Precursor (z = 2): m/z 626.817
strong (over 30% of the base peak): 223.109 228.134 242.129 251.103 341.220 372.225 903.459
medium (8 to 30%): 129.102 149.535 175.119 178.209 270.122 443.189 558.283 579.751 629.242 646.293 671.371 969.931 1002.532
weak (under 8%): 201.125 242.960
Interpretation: SYVTMLADPGAK
Match probability: 90%
Modifications: none; Intensity explained: 50%; Backbone bonds with an ion: 5 of 11; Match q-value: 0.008; Observed mass: 1251.619 Da; Residues whose order the peaks leave open: S1-Y2, T4-M5, A7-D8, P9-K12
Fragment ions:
- 129.102: y1-H2O
- 201.125: y2-NH3
- 223.109: a2
- 251.103: b2
- 372.225: y4
- 558.283: y6
- 671.371: y7
- 903.459: y9
- 1002.532: y10

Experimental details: Species in the dataset: Spodoptera frugiperda and Trichoplusia ni. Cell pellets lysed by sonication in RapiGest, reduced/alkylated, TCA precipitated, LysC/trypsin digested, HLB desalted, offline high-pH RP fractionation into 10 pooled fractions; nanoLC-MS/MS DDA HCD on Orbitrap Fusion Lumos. Recorded for this sample: strain: High Five; material: cells; extract: tryptic peptides, high pH reversed-phase prefractionated; method: MaxQuant Andromeda peak list, HCD FTMS. Digestion was done with trypsin. Where isotope peaks gave a fragment's charge, it was converted to its singly charged m/z.